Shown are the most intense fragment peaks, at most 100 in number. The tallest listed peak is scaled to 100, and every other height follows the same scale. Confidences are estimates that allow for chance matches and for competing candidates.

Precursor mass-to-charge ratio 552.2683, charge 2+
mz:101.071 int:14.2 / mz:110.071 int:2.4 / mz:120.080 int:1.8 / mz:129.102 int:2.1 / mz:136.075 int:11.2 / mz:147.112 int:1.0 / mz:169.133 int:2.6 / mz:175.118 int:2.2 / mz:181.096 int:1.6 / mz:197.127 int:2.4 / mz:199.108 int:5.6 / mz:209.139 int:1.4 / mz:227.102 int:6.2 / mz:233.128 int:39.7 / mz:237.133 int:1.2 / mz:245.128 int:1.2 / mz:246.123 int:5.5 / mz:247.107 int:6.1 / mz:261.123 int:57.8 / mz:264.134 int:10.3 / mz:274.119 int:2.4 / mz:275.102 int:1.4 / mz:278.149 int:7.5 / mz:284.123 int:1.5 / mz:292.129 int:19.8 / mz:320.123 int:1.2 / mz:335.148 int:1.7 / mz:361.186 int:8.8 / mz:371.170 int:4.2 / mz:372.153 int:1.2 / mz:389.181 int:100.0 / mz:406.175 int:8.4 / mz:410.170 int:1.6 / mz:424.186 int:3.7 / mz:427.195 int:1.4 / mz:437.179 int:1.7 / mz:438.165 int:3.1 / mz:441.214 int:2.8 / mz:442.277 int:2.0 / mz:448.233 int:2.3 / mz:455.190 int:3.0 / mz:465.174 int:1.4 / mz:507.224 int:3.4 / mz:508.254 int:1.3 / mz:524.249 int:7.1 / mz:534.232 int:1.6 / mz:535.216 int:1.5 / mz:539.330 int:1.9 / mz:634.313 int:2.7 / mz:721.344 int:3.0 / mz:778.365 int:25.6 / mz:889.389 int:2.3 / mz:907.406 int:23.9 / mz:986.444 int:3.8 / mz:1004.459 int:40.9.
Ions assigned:
y1 +R: 175.118
y2 +C[+57.0215]: 335.148
y3 +L: 448.233
y4 +W: 634.313
y5 +S: 721.344
y6 +G: 778.365
y7 +E: 907.406
y8 +P: 1004.459
b2 +VP: 197.127
y7-H2O: 889.389
y8-H2O: 986.444
a2: 169.133
internal PEG: 284.123
Putative IDs:
  VPEGSWLC[+57.0215]R, probability 99%
Mods: carbamidomethylation on C8
Elemental formula: C48H74N14O14S
Monoisotopic mass: 1102.5230 Da
Precursor error: -0.8 ppm
Backbone bonds with an ion: 8 of 8
Stretches of unproven order: none

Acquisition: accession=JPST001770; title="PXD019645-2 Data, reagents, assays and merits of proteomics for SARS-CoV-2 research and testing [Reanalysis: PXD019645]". Proteolysis: trypsin. Acquisition instrument: Orbitrap Fusion Lumos.